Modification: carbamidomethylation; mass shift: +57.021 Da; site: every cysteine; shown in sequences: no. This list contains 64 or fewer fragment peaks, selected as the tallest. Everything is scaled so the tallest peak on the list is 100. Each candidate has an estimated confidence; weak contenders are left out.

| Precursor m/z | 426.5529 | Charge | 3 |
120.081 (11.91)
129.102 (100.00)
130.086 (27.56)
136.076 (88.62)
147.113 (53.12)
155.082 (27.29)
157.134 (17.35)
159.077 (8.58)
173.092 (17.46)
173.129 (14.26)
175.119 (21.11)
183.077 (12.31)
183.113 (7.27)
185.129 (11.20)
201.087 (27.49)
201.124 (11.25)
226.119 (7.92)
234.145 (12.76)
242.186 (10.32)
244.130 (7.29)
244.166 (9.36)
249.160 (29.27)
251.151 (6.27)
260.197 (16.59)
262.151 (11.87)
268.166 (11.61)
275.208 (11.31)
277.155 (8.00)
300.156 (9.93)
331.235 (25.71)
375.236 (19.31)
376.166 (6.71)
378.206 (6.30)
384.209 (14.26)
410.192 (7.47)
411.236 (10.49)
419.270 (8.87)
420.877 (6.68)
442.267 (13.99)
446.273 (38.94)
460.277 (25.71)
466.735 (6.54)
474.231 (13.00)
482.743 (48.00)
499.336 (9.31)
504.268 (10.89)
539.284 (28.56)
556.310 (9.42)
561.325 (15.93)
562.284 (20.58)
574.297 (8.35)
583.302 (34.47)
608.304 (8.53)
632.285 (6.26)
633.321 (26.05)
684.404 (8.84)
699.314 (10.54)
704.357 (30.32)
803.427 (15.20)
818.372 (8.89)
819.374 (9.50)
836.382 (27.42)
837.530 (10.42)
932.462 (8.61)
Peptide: EAIKDCTEALK
Confidence: secure, 99%
Alternatives: none close
Modified residues: only the fixed ones
Elemental formula: C53H92N14O20S
Calculated monoisotopic mass: 1276.6333 Da
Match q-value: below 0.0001
Precursor neutral mass: 1276.637 Da
Order not shown by the fragments: E1-A2, D5-C6
Annotated peaks:
y1: 147.113
y2: 260.197
y3: 331.235
y4: 460.277
y5: 561.325
y7: 836.382
y8^2: 482.743
y9^2: 539.284
b2: 201.087
b4: 442.267
b7: 818.372
y1-18: 129.102
y1-17: 130.086
y2-18: 242.186
y8-17^2: 474.231
b2-18: 183.077
b6-18: 699.314
a2: 173.092
parent-17^3: 420.877
Probably mixed in: YLAEVAAGDDKK/3 at m/z 427.22, with y2 275.208, b2 277.155, y5 562.284, y6 633.321, y7 704.357, y8 803.427

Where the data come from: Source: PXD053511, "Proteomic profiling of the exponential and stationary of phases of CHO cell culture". Derived from Cricetulus griseus. Experimental condition: strain: CHO-K1GS (non-antibody producing); material: cell pellet; medium: CD FortiCHO with 4 mM L-glutamine; treatment: cycloheximide before harvest; dose: 100 µg/ml for 5 min; time: 96 h (exponential phase). Protease for the digest: trypsin. Acquisition details: instrument Orbitrap Eclipse, fragmentation HCD.